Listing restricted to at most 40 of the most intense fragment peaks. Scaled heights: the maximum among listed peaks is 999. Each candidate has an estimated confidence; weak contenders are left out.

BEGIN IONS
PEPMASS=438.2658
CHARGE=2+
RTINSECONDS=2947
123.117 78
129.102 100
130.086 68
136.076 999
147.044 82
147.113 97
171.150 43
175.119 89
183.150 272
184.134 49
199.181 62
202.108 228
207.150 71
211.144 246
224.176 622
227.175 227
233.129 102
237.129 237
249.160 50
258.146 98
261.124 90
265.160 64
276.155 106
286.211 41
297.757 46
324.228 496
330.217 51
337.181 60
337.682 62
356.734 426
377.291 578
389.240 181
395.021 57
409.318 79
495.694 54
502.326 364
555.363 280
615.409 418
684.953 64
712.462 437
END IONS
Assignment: YPLLIEK
ID confidence: almost certain, 99%
Modifications: none
Formula: C43H70N8O11
Theoretical neutral mass: 874.5164 Da
Mass error: +0.7 ppm
Intensity explained: 62%
Bonds covered: 6 of 6
Measured neutral mass: 874.517 Da
Fragment matches: [(147.113, "y1"), (276.155, "y2"), (389.240, "y3"), (502.326, "y4"), (615.409, "y5"), (712.462, "y6"), (356.734, "y6++"), (261.124, "b2"), (129.102, "y1-H2O"), (130.086, "y1-NH3"), (258.146, "y2-H2O"), (233.129, "a2"), (183.150, "internal PL-CO"), (199.181, "internal LL-CO"), (211.144, "internal PL"), (227.175, "internal LL"), (324.228, "internal PLL"), (136.076, "immonium Y")]

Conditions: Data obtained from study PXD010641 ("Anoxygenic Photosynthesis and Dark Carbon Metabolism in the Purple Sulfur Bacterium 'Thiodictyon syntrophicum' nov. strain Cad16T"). The material is from Candidatus Thiodictyon syntrophicum str. Cad16. Recorded for this sample: strain: Cad16T; genome: GCA_002813775.1; material: cells from in situ dialysis bag culture; medium: autotrophic Pfennig's medium II; setting: Lake Cadagno chemocline, in situ. The digest was prepared with trypsin. Mass spectrometer Q Exactive, fragmentation HCD.